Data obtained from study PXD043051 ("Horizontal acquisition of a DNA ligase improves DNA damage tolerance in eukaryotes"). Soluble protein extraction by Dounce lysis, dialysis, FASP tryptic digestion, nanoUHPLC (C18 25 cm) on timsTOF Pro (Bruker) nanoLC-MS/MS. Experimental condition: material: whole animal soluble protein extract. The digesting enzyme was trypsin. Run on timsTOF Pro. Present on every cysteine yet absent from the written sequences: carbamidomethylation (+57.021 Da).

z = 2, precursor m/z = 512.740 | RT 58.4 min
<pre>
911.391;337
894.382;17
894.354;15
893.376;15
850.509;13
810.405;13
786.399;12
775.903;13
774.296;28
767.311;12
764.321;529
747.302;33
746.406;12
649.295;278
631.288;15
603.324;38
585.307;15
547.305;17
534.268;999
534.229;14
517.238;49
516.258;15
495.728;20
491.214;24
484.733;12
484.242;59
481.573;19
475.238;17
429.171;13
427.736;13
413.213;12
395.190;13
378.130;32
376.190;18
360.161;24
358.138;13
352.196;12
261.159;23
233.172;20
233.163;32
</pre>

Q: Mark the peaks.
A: 534.268: y4 | 649.295: y5 +D | 764.321: y6 +D | 911.391: y7 +F | 261.159: b2 +LF | 376.190: b3 +D | 491.214: b4 +D | 516.258: y4-H2O | 517.238: y4-NH3 | 631.288: y5-H2O | 747.302: y6-NH3 | 893.376: y7-H2O | 233.163: a2 | 378.130: int(FDD)

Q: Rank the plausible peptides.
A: LFDDPFDR (confidence 95%)

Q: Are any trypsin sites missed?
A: None.

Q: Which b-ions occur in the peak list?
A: b2, b3 and b4.

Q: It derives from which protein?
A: SHSP domain-containing protein (EDS130_LOCUS12956, A0A814DXF0, Adineta ricciae), residues 11 to 18; number of other genes with the same peptide: 2.

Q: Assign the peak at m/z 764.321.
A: The peak at m/z 764.321 is y6: the last 6 residues (DDPFDR), charge 1+.